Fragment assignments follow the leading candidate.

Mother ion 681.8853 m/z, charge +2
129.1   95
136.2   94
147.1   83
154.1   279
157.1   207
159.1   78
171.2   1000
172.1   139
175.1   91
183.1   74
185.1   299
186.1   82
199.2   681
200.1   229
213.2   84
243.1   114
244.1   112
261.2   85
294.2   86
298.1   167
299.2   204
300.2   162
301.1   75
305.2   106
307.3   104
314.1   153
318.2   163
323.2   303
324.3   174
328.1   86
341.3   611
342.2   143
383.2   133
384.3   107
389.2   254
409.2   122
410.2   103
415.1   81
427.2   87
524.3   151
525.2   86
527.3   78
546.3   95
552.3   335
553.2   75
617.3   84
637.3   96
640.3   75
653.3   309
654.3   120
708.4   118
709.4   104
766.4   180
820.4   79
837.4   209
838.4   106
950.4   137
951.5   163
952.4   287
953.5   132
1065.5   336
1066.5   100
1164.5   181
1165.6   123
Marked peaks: y1-H2O = 129.1, imm Y = 136.2, y1 = 147.1, a2 = 171.2, b2 = 199.2, y2-H2O = 243.1, y2 = 261.2, b3 = 298.1, y3 = 318.2, a4 = 383.2, y4 = 389.2, y5 = 552.3, y5 13C = 553.2, y6 = 653.3, y6 13C = 654.3, y7 = 766.4, y8-NH3 = 820.4, y8 = 837.4, y8 13C = 838.4, y9 = 952.4, y9 13C = 953.5, y10 = 1065.5, y10 13C = 1066.5, y11 = 1164.5, y11 13C = 1165.6
Matches:
- VVVLDALTYAGNK: almost certain, 99%
Elemental formula: C62H103N15O19
Error: +0.4 ppm
Bond coverage: 11 of 12
Protein match: dTDP-glucose 4,6-dehydratase (Tery_0957, Q117H8)
Location: 31-43
Taxon: Trichodesmium erythraeum
Precursor neutral mass: 1361.756 Da
Residues the ladder does not order: none

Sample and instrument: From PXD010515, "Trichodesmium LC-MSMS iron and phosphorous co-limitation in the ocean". Sample source (organism): Trichodesmium erythraeum IMS101. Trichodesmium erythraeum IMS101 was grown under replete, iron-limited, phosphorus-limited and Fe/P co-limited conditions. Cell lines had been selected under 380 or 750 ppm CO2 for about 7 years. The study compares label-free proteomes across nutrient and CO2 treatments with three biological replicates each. Digest: trypsin. Data acquired on Orbitrap Fusion. Fragment masses are of low resolution, good to about 0.5 m/z.